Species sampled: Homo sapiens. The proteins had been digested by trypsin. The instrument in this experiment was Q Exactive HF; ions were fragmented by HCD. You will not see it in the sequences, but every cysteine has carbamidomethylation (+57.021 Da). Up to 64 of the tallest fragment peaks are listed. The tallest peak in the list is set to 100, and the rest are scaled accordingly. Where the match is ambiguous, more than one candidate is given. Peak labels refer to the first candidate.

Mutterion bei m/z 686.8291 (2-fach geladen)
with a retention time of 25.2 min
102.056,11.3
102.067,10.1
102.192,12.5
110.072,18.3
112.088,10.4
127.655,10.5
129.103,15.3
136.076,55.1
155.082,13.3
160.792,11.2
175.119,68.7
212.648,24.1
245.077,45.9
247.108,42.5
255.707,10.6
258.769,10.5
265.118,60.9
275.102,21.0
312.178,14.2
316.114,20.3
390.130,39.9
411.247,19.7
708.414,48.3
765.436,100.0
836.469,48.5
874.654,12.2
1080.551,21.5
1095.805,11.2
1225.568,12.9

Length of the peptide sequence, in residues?
A total of 12 residues.

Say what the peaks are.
[(765.436, "y7"), (175.119, "y1"), (265.118, "a2"), (136.076, "Imm-Y"), (836.469, "y8"), (708.414, "y6"), (245.077, "int(DE)"), (390.130, "b3-H2O"), (1080.551, "y10"), (275.102, "b2-H2O"), (316.114, "int(DEA)"), (411.247, "y3"), (110.072, "Imm-H"), (312.178, "y2"), (155.082, "int(GP)"), (102.056, "a1"), (112.088, "Imm-R-NH3")]

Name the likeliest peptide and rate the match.
EYDEAGPSIVHR (99%)

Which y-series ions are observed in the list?
y1, y2, y3, y6, y7, y8 and y10.

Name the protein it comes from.
Actin, alpha skeletal muscle (ACTA1, P68133), residues 363 to 374 (not unique: other genes encoding it, 3).

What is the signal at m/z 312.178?
Assignment for m/z 312.178: y2, i.e. the last 2 residues (HR), charge 1+.